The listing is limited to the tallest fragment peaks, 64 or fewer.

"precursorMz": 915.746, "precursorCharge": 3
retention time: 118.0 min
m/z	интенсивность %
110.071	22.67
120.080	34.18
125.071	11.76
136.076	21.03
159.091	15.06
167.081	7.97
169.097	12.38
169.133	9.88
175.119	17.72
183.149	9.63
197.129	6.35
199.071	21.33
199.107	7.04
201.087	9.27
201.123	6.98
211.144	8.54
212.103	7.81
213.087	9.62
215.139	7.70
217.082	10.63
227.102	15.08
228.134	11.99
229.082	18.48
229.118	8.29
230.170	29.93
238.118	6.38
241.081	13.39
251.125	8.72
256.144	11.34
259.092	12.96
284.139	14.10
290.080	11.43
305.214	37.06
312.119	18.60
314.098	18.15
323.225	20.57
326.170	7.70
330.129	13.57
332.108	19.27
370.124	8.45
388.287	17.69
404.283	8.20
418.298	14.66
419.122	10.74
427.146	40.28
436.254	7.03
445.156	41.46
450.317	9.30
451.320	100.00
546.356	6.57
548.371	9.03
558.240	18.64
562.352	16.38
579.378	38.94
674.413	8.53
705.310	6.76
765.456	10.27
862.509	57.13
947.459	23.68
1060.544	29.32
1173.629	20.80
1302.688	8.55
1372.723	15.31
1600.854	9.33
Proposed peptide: [Acetyl]-ADTDLFMEC[Carbamidomethyl]EEEELEPWQK[TMTpro]
Reliability: 0.99
Alternative assignments: none found
Chemical formula: C113[13C]7H178N24[15N]2O43S2
Calculated monoisotopic mass: 2744.2158 Da
Intensity explained: 60%
Cleavages seen: 9 of 18
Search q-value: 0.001
Source protein: Pogo transposable element with ZNF domain (Pogz, Q8BZH4)
Measured neutral mass: 2744.216 Da
Fragment annotation: immonium F = 120.080 | immonium W = 159.091 | internal-DT-H2O = 199.071 | internal-EP-CO = 199.107 | a2 = 201.087 | internal-DL-CO = 201.123 | internal-DT = 217.082 | internal-EP = 227.102 | b2 = 229.082 | internal-DL = 229.118 | internal-EE-H2O = 241.081 | internal-PW-CO = 256.144 | internal-EE = 259.092 | internal-PW = 284.139 | internal-EC[Carbamidomethyl] = 290.080 | whole tag = 305.214 | b3-H2O = 312.119 | internal-DTD-H2O = 314.098 | b3 = 330.129 | internal-DTD = 332.108 | internal-EC[Carbamidomethyl]E = 419.122 | b4-H2O = 427.146 | b4 = 445.156 | y1 = 451.320 | b5 = 558.240 | y2-NH3 = 562.352 | y2 = 579.378 | b6 = 705.310 | y3 = 765.456 | y4 = 862.509

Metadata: This one is from Mus musculus. Experimental condition: material: chondrocytes; extract: total protein (unenriched); fraction: 05. Cleaved with trypsin. The mass spectrometer was Orbitrap Fusion Lumos.